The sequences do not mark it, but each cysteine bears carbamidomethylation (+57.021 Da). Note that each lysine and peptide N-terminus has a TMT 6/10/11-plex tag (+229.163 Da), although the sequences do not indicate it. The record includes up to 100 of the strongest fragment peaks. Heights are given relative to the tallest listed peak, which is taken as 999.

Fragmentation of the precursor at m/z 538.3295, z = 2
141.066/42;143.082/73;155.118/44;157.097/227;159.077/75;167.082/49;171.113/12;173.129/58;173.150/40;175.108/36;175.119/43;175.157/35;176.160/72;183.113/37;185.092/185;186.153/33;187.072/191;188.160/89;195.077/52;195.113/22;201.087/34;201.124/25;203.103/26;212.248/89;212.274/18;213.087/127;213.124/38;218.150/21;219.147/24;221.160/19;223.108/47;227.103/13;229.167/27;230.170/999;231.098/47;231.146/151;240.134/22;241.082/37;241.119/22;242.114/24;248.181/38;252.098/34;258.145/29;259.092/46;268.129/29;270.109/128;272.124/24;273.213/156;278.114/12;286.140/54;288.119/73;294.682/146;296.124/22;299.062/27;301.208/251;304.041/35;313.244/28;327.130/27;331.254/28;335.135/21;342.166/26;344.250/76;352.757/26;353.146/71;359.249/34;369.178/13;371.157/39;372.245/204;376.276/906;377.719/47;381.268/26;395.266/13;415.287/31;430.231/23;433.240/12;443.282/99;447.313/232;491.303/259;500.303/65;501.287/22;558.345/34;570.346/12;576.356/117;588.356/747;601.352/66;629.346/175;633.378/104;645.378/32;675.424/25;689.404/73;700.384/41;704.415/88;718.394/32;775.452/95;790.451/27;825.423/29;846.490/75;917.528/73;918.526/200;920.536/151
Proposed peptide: AAAGEAK, probability 0.99
Formula: C41[13C]8H84N10[15N]2O14
Mass error: +0.5 ppm
From protein: Ribosome-binding protein 1 (Rrbp1, Q99PL5)
Protein positions: 940-946
Organism: Mus musculus
Measured neutral mass: 1074.644 Da
Fragment matches: 230.17 tag ion, 376.28 y1, 301.21 b1, 447.31 y2, 372.25 b2, 629.35 b5, 273.21 a1, 576.36 y3, 633.38 y4, 443.28 b3, 775.45 y6, 704.42 y5, 344.25 a2, 601.35 a5, 500.30 b4, 700.38 b6, 558.35 y3-H2O, 359.25 y1-NH3, 415.29 a3

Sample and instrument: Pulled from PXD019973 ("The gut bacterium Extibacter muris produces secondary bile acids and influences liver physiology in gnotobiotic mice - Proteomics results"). Origin (species): Mus musculus. Sample details: material: liver. The enzyme used for digestion was trypsin. Note that the instrument was Q Exactive HF.